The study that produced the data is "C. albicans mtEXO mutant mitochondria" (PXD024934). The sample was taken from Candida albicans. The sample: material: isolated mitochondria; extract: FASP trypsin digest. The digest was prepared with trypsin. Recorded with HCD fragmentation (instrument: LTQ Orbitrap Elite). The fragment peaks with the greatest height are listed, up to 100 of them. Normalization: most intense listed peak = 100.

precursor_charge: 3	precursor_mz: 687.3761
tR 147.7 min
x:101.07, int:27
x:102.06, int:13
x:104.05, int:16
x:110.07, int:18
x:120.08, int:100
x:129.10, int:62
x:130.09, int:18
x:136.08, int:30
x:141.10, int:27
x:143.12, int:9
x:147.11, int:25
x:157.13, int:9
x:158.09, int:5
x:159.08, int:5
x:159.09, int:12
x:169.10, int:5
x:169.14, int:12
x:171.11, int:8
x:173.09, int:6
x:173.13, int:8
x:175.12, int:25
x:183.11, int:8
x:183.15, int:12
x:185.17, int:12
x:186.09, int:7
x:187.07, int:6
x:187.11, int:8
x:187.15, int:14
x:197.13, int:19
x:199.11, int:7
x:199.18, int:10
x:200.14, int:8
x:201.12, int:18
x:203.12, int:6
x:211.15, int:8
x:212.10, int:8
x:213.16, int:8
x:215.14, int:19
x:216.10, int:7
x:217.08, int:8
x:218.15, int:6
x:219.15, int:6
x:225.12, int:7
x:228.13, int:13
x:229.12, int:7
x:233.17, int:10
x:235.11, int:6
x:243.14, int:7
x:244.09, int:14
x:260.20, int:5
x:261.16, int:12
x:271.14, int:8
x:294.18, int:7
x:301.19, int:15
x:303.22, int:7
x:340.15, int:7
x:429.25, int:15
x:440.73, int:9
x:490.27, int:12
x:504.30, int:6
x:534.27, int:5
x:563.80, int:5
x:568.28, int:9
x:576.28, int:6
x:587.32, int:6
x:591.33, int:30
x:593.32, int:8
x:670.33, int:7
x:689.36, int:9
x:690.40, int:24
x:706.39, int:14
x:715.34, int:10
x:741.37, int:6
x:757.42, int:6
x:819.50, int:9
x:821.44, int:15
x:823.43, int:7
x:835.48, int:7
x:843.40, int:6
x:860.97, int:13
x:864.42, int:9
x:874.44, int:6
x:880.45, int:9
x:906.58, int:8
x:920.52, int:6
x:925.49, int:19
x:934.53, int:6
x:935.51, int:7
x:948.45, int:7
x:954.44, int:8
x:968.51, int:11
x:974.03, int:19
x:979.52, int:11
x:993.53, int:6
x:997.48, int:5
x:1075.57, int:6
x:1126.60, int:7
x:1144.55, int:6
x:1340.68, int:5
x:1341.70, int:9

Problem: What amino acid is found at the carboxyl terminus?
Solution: That is arginine (R).

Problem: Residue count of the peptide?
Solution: Residues: 18.

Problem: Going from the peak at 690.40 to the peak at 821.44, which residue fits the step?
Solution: The match is methionine (M): gap 131.04, residue mass 131.04.

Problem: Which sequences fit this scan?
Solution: LPEGTRPIEVFMVSVVMR - high, 98%

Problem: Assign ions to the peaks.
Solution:
- imm(E), 102.06
- imm(M), 104.05
- imm(F), 120.08
- y1-NH3, 158.09
- y1, 175.12
- a2, 183.15
- y3++, 203.12
- b2, 211.15
- y4, 504.30
- y5, 591.33
- y6, 690.40
- y7, 821.44
- y15++, 860.97
- y16++, 925.49
- y8, 968.51
- y17++, 974.03
- b9, 993.53

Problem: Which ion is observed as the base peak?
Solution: m/z 120.08, ion imm(F), the immonium ion of phenylalanine.

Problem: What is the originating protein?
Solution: Small COPII coat GTPase SAR1 (SAR1, Q59S78), residues 159 to 176.

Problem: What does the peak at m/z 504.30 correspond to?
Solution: At m/z 504.30 the ion is y4, which denotes the last 4 residues (VVMR), charge 1+.